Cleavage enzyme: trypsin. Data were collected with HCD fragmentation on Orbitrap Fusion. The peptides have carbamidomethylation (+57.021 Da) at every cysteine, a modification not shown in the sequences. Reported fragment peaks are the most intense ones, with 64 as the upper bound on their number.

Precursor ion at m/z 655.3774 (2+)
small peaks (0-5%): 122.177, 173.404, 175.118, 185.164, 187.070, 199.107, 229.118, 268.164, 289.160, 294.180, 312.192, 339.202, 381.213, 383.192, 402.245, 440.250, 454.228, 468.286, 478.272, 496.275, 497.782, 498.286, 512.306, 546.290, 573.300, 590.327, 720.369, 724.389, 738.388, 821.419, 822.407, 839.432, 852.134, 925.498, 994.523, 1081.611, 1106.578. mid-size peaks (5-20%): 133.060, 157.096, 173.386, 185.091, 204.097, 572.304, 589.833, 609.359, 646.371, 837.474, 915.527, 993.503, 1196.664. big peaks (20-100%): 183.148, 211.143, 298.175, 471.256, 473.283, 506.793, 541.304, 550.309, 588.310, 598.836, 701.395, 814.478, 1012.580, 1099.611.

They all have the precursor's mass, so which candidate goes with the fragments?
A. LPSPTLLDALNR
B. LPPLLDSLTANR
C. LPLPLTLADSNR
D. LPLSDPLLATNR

Answer: A, LPSPTLLDALNR.

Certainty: 0.99
Ions assigned: 157.096 -> PS-CO internal, 175.118 -> y1, 183.148 -> a2, 185.091 -> PS internal, 187.070 -> DA internal, 199.107 -> PT internal, 211.143 -> b2, 229.118 -> LD internal, 289.160 -> y2, 294.180 -> PTL-H2O internal, 298.175 -> b3, 312.192 -> PTL internal, 383.192 -> PSPT internal, 402.245 -> y3, 473.283 -> y4, 496.275 -> b5, 497.782 -> y9-H2O(2+), 498.286 -> y9-H2O(2+) isotope, 506.793 -> y9(2+), 541.304 -> y10-H2O(2+), 550.309 -> y10(2+), 588.310 -> y5, 589.833 -> y11-H2O(2+), 590.327 -> y11-NH3(2+), 598.836 -> y11(2+), 609.359 -> b6, 646.371 -> precursor-H2O(2+), 701.395 -> y6, 814.478 -> y7, 837.474 -> b8, 915.527 -> y8, 1012.580 -> y9, 1099.611 -> y10, 1196.664 -> y11
Likely interfering peptide: VLSQYFTPGLAN (2+), giving 133.060 -> y1, 204.097 -> y2, 471.256 -> y5, 572.304 -> y6, 839.432 -> b7, 993.503 -> b9